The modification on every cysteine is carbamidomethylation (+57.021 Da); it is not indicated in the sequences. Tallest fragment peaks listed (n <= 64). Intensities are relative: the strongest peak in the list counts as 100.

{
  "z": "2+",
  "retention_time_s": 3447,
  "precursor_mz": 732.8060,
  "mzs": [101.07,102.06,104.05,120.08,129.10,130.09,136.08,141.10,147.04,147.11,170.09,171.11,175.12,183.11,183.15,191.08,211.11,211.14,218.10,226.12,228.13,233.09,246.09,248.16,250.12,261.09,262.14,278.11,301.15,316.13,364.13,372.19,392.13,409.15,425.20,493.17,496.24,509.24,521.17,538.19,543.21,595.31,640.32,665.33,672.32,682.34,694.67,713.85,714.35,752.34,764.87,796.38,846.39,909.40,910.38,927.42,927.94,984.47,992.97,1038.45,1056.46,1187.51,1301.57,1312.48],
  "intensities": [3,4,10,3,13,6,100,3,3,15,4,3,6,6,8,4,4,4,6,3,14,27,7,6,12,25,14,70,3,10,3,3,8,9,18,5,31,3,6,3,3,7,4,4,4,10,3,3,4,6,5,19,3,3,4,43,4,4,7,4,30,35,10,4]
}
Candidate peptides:
1. YNMEMNSVAYDK	90%
Chemical formula: C62H93N15O22S2; Calculated monoisotopic mass: 1463.6061 Da; Bond coverage: 10 of 11; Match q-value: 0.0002; From protein: Lipoxygenase (AXG93_2381s1250, A0A176VNA9); Taxon: Marchantia polymorpha; Observed mass: 1463.597 Da
Marked peaks: 102.06 = E immonium; 104.05 = M immonium; 129.10 = y1-H2O; 130.09 = y1-NH3; 136.08 = Y immonium; 147.11 = y1; 171.11 = VA internal; 218.10 = NM-CO internal; 246.09 = NM internal; 250.12 = a2; 261.09 = b2-NH3; 262.14 = y2; 278.11 = b2; 301.15 = NSV internal; 372.19 = NSVA internal; 392.13 = b3-NH3; 409.15 = b3; 425.20 = y3; 496.24 = y4; 521.17 = b4-NH3; 538.19 = b4; 595.31 = y5; 682.34 = y6; 796.38 = y7; 927.42 = y8; 1038.45 = y9-H2O; 1056.46 = y9; 1187.51 = y10

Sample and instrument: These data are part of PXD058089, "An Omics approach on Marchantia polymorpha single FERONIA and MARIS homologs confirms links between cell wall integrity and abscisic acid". The analysed material came from Marchantia polymorpha. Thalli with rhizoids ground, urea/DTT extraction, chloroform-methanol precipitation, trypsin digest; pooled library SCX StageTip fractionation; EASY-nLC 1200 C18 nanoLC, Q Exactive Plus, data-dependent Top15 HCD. Recorded for this sample: run type: fraction series; material: thallus with rhizoids; pooled conditions: Tak-1, Tak-2, Mpfer-1, Mpmri-1; extract: strong cation exchange fractionation; fraction: SCX fraction 5. Protease for the digest: trypsin. Mass spectrometer Q Exactive Plus, fragmentation HCD.